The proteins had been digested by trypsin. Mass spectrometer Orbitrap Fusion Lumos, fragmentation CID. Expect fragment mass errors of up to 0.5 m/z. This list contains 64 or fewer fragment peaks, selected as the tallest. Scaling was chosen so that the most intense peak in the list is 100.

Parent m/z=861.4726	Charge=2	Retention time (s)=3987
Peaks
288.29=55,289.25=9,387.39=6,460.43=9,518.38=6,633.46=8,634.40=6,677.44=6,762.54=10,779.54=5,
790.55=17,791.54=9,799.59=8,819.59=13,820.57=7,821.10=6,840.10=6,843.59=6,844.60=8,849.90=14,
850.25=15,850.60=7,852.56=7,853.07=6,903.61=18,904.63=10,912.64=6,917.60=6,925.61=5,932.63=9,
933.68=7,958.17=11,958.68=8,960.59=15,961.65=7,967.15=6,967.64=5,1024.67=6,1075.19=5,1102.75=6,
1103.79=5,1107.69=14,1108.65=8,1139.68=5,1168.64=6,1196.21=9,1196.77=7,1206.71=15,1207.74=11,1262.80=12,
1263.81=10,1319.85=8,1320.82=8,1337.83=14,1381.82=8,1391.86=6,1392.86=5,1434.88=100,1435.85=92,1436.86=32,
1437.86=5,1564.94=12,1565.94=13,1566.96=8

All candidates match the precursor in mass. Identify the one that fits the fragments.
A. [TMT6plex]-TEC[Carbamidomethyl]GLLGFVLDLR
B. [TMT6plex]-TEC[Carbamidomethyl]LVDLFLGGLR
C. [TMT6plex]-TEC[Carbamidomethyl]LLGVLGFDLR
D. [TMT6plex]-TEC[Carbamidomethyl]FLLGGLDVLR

A, sequence [TMT6plex]-TEC[Carbamidomethyl]GLLGFVLDLR. Matched b and y ions per candidate: 16 for A, 8 for B, 9 for C and 8 for D.

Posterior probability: 0.99
Fragment annotation: y2+ at 288.29, b2+ at 460.43, b4+ at 677.44, y6+ or a5+ at 762.54, b5+ at 790.55, b5+ isotope at 791.54, y7+ at 819.59, y7+ isotope at 820.57, precursor-H2O++ at 852.56, b6+ at 903.61, b6+ isotope at 904.63, y8+ at 932.63, y8+ isotope at 933.68, b7+ at 960.59, b7+ isotope at 961.65, y10+ at 1102.75, y10+ isotope at 1103.79, b8+ at 1107.69, b8+ isotope at 1108.65, b9+ at 1206.71, b9+ isotope at 1207.74, y11+ at 1262.80, y11+ isotope at 1263.81, b10+ at 1319.85, b10+ isotope at 1320.82, y12+ at 1391.86, y12+ isotope at 1392.86, b11+ at 1434.88, b11+ isotope at 1435.85